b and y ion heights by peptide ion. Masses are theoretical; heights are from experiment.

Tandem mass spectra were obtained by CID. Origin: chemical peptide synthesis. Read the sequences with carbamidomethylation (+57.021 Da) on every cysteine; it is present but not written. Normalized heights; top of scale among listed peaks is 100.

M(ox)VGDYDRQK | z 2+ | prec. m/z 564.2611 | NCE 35
247.111	14	b2
275.171	5	y2
304.133	9	b3
355.185	17	y5++
419.159	26	b4
427.179	8	b7++
431.272	53	y3
441.209	29	y7++
491.208	13	b8++
546.299	100	y4
582.223	5	b5
697.250	30	b6
709.363	53	y5
824.390	13	y6
853.351	11	b7
881.411	73	y7
980.480	10	y8
981.409	22	b8

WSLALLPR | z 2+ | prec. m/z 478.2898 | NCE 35
175.119	6	y1
272.172	26	y2
274.119	17	b2
285.192	2	y5++
341.734	6	y6++
385.250	46	y7++
385.256	46	y3
387.203	11	b3
458.240	39	b4
498.340	61	y4
569.377	100	y5
571.324	20	b5
682.461	39	y6
684.408	15	b6
769.493	13	y7
781.461	3	b7

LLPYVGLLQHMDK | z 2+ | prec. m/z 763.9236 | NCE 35
227.175	1	b2
262.140	1	y2
324.228	1	b3
386.195	1	y6++
393.180	1	y3
442.737	1	y7++
471.247	1	y8++
487.292	1	b4
520.781	1	y9++
530.239	3	y4
567.837	1	b10++
586.360	3	b5
602.313	1	y10++
633.357	1	b11++
643.381	4	b6
650.840	100	y11++
658.298	4	y5
690.871	2	b12++
707.382	5	y12++
756.465	1	b7
771.382	3	y6
869.549	2	b8
884.466	2	y7
941.487	10	y8
997.608	2	b9
1040.556	3	y9
1134.667	2	b10
1203.619	1	y10
1265.708	1	b11
1300.672	5	y11
1380.734	1	b12

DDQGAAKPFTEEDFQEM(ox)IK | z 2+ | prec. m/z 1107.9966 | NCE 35
359.120	1	b3
407.232	2	y3
416.141	1	b4
487.178	6	b5
516.243	1	b10++
536.275	4	y4
558.215	17	b6
645.286	1	b12++
664.333	2	y5
686.310	5	b7
765.345	2	y12++
776.334	1	b14++
783.363	1	b8
811.402	22	y6
829.393	9	y13++
864.911	3	y14++
900.430	2	y15++
926.429	7	y7
930.432	4	b9
978.402	3	b17++
992.970	35	y17++
1031.479	3	b10
1034.944	2	b18++
1050.483	33	y18++
1055.471	8	y8
1160.522	6	b11
1184.514	4	y9
1285.562	6	y10
1289.564	4	b12
1404.591	23	b13
1432.630	3	y11
1529.683	100	y12
1551.660	2	b14
1657.778	6	y13
1679.718	3	b15
1728.815	4	y14
1799.852	1	y15
1808.761	5	b16
1856.874	1	y16
1955.796	1	b17

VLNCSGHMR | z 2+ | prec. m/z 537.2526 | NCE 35
175.119	5	y1
213.160	10	b2
250.624	1	y4++
294.140	1	y5++
306.159	13	y2
327.203	5	b3
374.155	5	y6++
431.176	100	y7++
443.218	10	y3
450.197	1	b8++
487.718	55	y8++
500.240	18	y4
574.265	2	b5
587.272	30	y5
631.287	1	b6
747.302	29	y6
768.346	12	b7
861.345	77	y7
899.386	8	b8
974.430	2	y8

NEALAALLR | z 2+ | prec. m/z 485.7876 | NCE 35
175.119	5	y1
244.093	52	b2
272.184	1	y5++
288.203	21	y2
315.130	56	b3
328.726	1	y6++
364.245	1	y7++
401.287	20	y3
428.214	53	b4
472.324	38	y4
499.251	15	b5
543.361	97	y5
570.288	10	b6
656.445	61	y6
683.372	13	b7
727.482	100	y7
796.456	7	b8
856.525	1	y8

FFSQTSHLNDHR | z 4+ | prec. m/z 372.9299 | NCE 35
143.073	1	y3+++
156.593	2	y2++
175.119	2	y1
181.087	2	y4+++
214.106	1	y3++
264.468	1	y6+++
271.128	1	y4++
295.144	20	b2
312.178	14	y2
327.670	4	y5++
382.176	1	b3
396.199	7	y6++
398.859	100	y10+++
418.190	1	b7++
427.205	1	y3
438.867	1	b11+++
439.715	8	y7++
447.881	50	y11+++
490.239	49	y8++
531.754	1	b9++
541.248	1	y4
554.268	8	y9++
589.267	2	b10++
597.784	7	y10++
611.282	1	b5
654.332	1	y5
657.797	1	b11++
671.318	1	y11++
698.314	1	b6
791.391	1	y6

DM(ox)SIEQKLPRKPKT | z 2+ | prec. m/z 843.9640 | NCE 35
248.160	1	y2
263.070	1	b2
345.213	5	y3
350.102	1	b3
420.277	1	y7++
424.695	1	b7++
463.186	1	b4
473.308	3	y4
481.237	1	b8++
484.324	1	y8++
548.353	2	y9++
592.228	2	b5
607.814	7	b10++
629.409	4	y5
669.417	3	y11++
671.861	6	b11++
712.933	5	y12++
720.287	13	b6
720.387	13	b12++
726.462	61	y6
784.435	100	b13++
786.451	80	y13++
839.546	1	y7
848.382	2	b7
961.466	19	b8
967.641	8	y8
1058.519	1	b9
1095.700	12	y9
1214.620	3	b10
1224.742	4	y10
1337.826	1	y11
1342.715	9	b11
1424.858	1	y12
1439.767	1	b12

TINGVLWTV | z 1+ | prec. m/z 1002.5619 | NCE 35
329.182	1	b3
386.203	2	b4
405.213	5	y3
485.272	17	b5
518.297	16	y4
598.356	39	b6
617.366	2	y5
674.387	4	y6
784.435	88	b7
788.430	35	y7
885.483	100	b8
901.514	1	y8

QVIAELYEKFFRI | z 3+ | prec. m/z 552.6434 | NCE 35
218.139	1	y3++
228.134	3	b2
288.203	2	y2
291.674	2	y4++
341.218	2	b3
355.721	4	y5++
412.255	2	b4
420.242	3	y6++
435.271	6	y3
501.774	18	y7++
537.795	5	b9++
541.298	4	b5
558.316	12	y8++
582.340	14	y4
611.329	1	b10++
622.837	27	y9++
654.382	1	b6
658.356	100	y10++
684.864	1	b11++
710.435	4	y5
714.898	72	y11++
762.914	3	b12++
764.432	3	y12++
817.445	1	b7
839.477	3	y6
946.488	1	b8
1002.541	1	y7
1244.667	1	y9
1315.704	1	y10